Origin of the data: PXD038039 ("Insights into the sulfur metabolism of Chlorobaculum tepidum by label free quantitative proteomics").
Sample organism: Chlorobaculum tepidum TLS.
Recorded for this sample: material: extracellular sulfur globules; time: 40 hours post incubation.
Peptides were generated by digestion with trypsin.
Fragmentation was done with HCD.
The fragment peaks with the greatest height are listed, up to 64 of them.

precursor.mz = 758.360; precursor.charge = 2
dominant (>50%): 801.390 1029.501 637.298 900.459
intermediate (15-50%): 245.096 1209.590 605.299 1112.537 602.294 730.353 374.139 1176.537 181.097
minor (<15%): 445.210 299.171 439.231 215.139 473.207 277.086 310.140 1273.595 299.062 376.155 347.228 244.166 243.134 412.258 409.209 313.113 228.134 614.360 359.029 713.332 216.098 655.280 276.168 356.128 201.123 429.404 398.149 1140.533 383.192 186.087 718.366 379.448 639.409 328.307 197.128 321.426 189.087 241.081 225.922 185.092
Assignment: IEPM[+15.9949]EVAQYYTR (0.99)
Formula: C67H102N16O22S; Share of listed intensity explained: 78%; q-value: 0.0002; Protein: Cysteine--tRNA ligase (cysS, Q8KAK2); Position in protein: 99-110; Measured neutral mass: 1514.705 Da; Residues the ladder does not order: I1-E2, T11-R12
Peak labels: 276.168 (y2 +TR); 439.231 (y3 +Y); 602.294 (y4 +Y); 730.353 (y5 +Q); 801.390 (y6 +A); 900.459 (y7 +V); 1029.501 (y8 +E); 1176.537 (y9 +M[+15.9949]); 1273.595 (y10 +P); 637.298 (y10^2); 243.134 (b2 +IE); 713.332 (y5-NH3); 1112.537 (y9-CH4SO); 1209.590 (y10-CH4SO); 605.299 (y10-CH4SO^2); 215.139 (a2); 245.096 (int(PM[+15.9949])); 277.086 (int(M[+15.9949]E)); 299.171 (int(VAQ)); 356.128 (int(EPM[+15.9949]-H2O)); 374.139 (int(EPM[+15.9949])); 376.155 (int(M[+15.9949]EV)); 473.207 (int(PM[+15.9949]EV))